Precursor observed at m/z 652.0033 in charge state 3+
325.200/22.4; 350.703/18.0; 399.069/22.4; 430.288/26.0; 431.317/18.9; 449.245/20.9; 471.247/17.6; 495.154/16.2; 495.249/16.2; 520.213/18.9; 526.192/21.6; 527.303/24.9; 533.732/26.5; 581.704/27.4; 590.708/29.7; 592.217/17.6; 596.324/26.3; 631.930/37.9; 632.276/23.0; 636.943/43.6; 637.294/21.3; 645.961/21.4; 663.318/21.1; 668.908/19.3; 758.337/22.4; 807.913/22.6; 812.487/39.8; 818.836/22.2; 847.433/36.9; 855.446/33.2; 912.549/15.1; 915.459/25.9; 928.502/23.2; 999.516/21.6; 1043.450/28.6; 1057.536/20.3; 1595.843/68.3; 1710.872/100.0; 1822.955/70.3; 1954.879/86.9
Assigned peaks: 812.487 [y8], 855.446 [y15 2+], 1043.450 [b8], 1595.843 [y14], 1822.955 [y16]
Peptide: MLNYIEQEVIGPDGLIK plus a sodium ion in place of a proton (+21.982 Da), site not determined (about even, 40%); or none of these (about even, 60%)

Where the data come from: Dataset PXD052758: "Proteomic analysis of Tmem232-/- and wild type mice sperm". Derived from Mus musculus. Conditions of this sample: material: sperm from caudal epididymis; time: 8 weeks old; multiplexed genotypes: Tmem232 knockout and wild type. The protease used was trypsin. Source instrument: timsTOF Pro. These are deconvoluted peaks, so an ion of higher charge, the precursor included, can appear at its 1+ m/z.